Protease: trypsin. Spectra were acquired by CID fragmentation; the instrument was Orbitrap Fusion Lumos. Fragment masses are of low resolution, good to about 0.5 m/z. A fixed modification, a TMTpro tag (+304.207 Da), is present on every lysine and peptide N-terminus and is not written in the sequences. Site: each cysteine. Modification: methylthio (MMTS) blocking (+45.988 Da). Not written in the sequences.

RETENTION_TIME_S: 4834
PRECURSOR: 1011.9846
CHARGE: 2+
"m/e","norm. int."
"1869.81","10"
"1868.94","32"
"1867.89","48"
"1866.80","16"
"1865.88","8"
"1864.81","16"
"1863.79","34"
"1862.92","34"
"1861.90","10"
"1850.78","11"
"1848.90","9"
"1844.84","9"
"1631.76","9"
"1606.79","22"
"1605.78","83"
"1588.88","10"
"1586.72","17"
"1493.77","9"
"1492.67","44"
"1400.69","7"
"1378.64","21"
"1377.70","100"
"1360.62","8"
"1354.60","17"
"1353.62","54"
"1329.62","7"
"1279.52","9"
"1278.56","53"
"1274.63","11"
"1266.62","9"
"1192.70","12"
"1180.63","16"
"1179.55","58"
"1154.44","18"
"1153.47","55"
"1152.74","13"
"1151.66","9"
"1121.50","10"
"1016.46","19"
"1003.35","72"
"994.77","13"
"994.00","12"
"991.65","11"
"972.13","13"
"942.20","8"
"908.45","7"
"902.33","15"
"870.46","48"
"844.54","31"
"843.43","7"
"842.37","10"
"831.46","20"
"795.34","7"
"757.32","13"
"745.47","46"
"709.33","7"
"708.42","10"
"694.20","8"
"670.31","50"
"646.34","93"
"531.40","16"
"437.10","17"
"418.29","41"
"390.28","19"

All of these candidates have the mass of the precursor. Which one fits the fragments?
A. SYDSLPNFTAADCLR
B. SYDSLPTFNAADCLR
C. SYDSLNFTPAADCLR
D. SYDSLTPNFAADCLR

Option A. Count of matched b and y ions: 15 for A, 13 for B, 13 for C and 13 for D.

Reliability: confident
Fragment assignments:
| m/z | ion |
|---|---|
| 437.10 | y3 |
| 694.20 | y6 |
| 795.34 | y7 |
| 942.20 | y8 |
| 1153.47 | y10 |
| 1266.62 | y11 |
| 1353.62 | y12 |
| 1631.76 | y14 |
| 670.31 | b3 |
| 757.32 | b4 |
| 870.46 | b5 |
| 1329.62 | b9 |
| 1400.69 | b10 |
| 1586.72 | b12 |
| 1848.90 | b14 |
| 842.37 | a5 |
| 1003.35 | prec-18^2+ |
| 1154.44 | y10 isotope |
| 1354.60 | y12 isotope |